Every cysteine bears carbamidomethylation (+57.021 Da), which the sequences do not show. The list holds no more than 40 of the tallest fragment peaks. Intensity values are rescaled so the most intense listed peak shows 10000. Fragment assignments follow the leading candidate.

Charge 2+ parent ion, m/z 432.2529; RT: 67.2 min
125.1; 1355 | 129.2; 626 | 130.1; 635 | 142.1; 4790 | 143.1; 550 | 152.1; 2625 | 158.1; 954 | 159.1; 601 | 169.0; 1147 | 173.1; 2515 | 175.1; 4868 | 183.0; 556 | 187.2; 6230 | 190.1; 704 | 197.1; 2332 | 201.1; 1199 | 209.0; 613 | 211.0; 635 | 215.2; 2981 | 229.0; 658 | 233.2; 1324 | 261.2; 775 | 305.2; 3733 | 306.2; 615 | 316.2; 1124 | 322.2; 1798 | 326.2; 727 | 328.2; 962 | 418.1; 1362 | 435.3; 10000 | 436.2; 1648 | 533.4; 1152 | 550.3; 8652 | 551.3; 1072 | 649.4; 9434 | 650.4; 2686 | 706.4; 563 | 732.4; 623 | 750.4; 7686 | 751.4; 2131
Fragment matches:
y3	435.3
y5	649.4
y4	550.3
y6	750.4
a2	187.2
y1	175.1
y2-NH3	305.2
b2	215.2
y5+i	650.4
b2-H2O	197.1
y6+i	751.4
y2	322.2
y3+i	436.2
y5-H2O²⁺	316.2
y4+i	551.3
y1-NH3	158.1
y6-H2O	732.4
Ranking:
1. LTVDLFR	0.50
2. ITVDLFR	0.50

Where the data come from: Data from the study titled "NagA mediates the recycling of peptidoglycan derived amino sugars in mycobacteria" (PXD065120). Organism(s): Mycolicibacterium smegmatis. Sample details: material: whole cells; medium: Middlebrook 7H9; time: mid-exponential phase (OD600 0.8); genotype: wild type. The digestion used trypsin. Acquisition was done on Orbitrap Fusion. Expect fragment mass errors of up to 0.5 m/z.